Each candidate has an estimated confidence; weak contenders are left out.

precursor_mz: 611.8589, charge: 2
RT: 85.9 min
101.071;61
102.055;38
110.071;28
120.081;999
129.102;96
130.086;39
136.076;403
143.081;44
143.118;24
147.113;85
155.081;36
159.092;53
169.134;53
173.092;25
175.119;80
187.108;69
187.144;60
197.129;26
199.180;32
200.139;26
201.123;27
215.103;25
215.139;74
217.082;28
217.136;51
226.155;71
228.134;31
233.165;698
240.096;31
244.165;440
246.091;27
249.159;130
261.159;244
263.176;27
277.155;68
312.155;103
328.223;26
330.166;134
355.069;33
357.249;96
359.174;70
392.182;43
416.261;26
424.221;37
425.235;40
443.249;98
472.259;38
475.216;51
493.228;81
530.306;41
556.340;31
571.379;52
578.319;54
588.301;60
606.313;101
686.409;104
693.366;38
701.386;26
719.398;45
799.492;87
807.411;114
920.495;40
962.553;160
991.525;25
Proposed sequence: FLYLDTLLPK
Probability correct: 99%
Error: +1.9 ppm | Matched intensity: 73% | Bond coverage: 7 of 9 | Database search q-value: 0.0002 | Measured neutral mass: 1221.703 Da
Interpreted peaks: Imm-F = 120.081 | a2 = 233.165 | y2 = 244.165 | Imm-Y = 136.076 | b2 = 261.159 | y8 = 962.553 | LDT internal = 330.166 | LY-CO internal = 249.159 | y6 = 686.409 | LDT-H2O internal = 312.155 | LDTL internal = 443.249 | y1-H2O = 129.102 | y3 = 357.249 | y7 = 799.492 | y1 = 147.113 | YLDT internal = 493.228 | TL internal = 215.139 | y2-H2O = 226.155 | LY internal = 277.155 | TL-CO internal = 187.144 | y5 = 571.379 | YLD internal = 392.182 | y1-NH3 = 130.086 | b3 = 424.221 | DT internal = 217.082 | TLL internal = 328.223 | TL-H2O internal = 197.129

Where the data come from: Sample source (organism): Drosophila melanogaster. Enzyme used for proteolysis: trypsin. Fragmentation was carried out by HCD, with Q Exactive as the instrument.